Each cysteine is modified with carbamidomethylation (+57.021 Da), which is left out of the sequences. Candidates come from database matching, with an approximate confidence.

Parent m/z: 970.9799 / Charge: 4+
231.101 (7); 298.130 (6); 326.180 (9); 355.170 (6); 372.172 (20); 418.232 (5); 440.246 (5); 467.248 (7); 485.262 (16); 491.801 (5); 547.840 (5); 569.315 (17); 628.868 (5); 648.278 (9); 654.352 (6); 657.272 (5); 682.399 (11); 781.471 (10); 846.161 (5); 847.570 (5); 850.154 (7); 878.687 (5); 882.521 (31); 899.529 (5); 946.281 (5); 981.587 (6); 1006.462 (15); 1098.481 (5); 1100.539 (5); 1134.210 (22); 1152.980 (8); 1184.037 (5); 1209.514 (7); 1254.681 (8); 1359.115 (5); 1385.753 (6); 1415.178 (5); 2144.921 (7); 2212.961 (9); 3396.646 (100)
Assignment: EELLPAEETEQDKEHTCETLLMCIVTVLSHGLR
How sure: fairly confident, 90%
Intensity explained: 59%
Backbone bonds with an ion: 11 of 32
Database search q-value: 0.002
From protein: Inositol 1,4,5-trisphosphate-gated calcium channel ITPR1 (Itpr1, P11881)
Residues: 2511-2543
Organism: Mus musculus
Measured neutral mass: 3879.890 Da
Peaks accounted for:
ion	m/z
y5	569.315
y6	682.399
y7	781.471
y8	882.521
y9	981.587
y10^2	547.840
y11	1254.681
y12	1385.753
y28^3	1100.539
y29	3396.646
b3	372.172
b4	485.262
b4-H2O	467.248
a2	231.101
internal PAEETE	657.272

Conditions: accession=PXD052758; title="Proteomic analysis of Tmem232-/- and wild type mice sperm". The sample derives from Mus musculus. Recorded for this sample: material: sperm from caudal epididymis; time: 8 weeks old; multiplexed genotypes: Tmem232 knockout and wild type. Digest: trypsin. Instrument of acquisition: timsTOF Pro. Fragment m/z values are singly charged equivalents where a charge could be assigned, and as recorded otherwise.